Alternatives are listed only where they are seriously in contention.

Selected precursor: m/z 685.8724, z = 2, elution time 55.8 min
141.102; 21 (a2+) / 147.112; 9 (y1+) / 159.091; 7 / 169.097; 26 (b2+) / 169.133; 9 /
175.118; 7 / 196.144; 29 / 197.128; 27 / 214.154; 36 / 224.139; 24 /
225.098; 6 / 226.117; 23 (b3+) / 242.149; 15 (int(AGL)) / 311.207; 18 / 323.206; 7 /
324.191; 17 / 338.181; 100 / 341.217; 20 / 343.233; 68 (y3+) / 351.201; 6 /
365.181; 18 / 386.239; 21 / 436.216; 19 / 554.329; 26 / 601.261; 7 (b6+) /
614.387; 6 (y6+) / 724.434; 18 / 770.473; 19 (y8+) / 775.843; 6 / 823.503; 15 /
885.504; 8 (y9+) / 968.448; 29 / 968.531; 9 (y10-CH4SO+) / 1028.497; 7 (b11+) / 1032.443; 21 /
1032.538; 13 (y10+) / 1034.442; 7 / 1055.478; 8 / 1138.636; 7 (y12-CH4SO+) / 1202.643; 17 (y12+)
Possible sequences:
- PAGLM(+15.99)DGVTGLPVK (confidence 99%)
Monoisotopic mass: 1369.7275 Da
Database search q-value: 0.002
From protein: Protein-export membrane protein SecG (THSYN_24485, A0A2K8UEB8)
Residues: 80-93
Protein's organism: Candidatus Thiodictyon

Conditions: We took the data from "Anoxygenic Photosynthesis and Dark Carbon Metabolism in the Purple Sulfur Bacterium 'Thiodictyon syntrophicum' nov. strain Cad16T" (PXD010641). Sampled organism(s): Candidatus Thiodictyon syntrophicum str. Cad16. The protease used was trypsin. Instrument = Q Exactive; fragmentation = HCD.